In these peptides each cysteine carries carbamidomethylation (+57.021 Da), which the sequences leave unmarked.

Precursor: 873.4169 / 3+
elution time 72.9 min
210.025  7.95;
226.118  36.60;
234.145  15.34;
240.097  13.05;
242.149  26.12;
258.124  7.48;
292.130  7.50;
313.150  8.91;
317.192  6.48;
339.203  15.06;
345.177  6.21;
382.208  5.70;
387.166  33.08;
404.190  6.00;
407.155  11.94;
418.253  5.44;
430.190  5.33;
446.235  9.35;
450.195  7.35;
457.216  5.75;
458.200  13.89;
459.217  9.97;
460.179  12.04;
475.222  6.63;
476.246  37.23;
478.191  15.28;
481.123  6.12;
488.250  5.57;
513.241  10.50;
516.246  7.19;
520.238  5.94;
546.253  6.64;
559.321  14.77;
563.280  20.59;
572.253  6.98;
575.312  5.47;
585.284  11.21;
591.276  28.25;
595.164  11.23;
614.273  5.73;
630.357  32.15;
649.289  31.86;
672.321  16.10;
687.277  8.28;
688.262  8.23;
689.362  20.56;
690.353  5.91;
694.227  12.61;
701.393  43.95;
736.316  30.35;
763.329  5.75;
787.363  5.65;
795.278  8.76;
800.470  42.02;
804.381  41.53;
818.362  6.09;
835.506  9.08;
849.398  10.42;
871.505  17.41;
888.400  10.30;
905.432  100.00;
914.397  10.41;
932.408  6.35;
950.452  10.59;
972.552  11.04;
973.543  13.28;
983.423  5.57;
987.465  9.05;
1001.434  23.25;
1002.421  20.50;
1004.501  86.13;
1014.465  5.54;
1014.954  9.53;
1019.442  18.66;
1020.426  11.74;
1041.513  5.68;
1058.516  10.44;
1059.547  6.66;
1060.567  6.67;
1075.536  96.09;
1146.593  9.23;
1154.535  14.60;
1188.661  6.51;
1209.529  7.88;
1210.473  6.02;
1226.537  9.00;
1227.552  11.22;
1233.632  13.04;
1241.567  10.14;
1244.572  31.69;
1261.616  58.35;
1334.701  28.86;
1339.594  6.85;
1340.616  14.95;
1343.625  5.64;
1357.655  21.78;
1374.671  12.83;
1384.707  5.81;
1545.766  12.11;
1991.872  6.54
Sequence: QQFAN[+0.9840]DLNSPQLWAVTDNVNQSK (prob. 0.85)
PTMs: deamidation on N5
Elemental formula: C113H172N32O40
Monoisotopic mass: 2617.2409 Da
Mass error: -4.6 ppm
Protein match: GmrSD restriction endonucleases C-terminal domain-containing protein (SMACR_07854, A0A8S8ZGZ0)
Organism: Sordaria macrospora
Order not fixed by the main ion series: Q1-F3, N5-L7, P10-Q11, N20-Q21, S22-K23
Peak assignments: 226.118 (int(PQ)), 234.145 (y2), 240.097 (b2-NH3), 242.149 (int(QL)), 258.124 (int(WA)), 313.150 (int(SPQ)), 339.203 (int(PQL)), 345.177 (y6++), 387.166 (b3-NH3), 404.190 (b3), 430.190 (int(DLNS)), 457.216 (b4-H2O), 458.200 (b4-NH3), 459.217 (y4-NH3), 475.222 (b4), 476.246 (y4), 572.253 (b5-H2O), 575.312 (y5), 672.321 (y6-NH3), 687.277 (b6-H2O), 688.262 (b6-NH3), 689.362 (y6), 787.363 (y7-NH3), 804.381 (y7), 818.362 (b7), 888.400 (y8-NH3), 905.432 (y8), 914.397 (b8-H2O), 932.408 (b8), 987.465 (y9-NH3), 1001.434 (b9-H2O), 1002.421 (b9-NH3), 1004.501 (y9), 1019.442 (b9), 1058.516 (y10-NH3), 1075.536 (y10), 1226.537 (b11-H2O), 1244.572 (b11), 1261.616 (y11), 1340.616 (b12-NH3), 1357.655 (b12)

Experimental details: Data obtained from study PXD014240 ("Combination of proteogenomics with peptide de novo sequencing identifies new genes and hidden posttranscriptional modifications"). The material is from Sordaria macrospora. Sample details: strain: R19027 (wild type); genotype: wild type; genome: PRJNA391581; material: mycelium; time: 7 days; medium: BMM liquid medium; method: trypsin digestion, pH 8. Digestion enzyme: trypsin.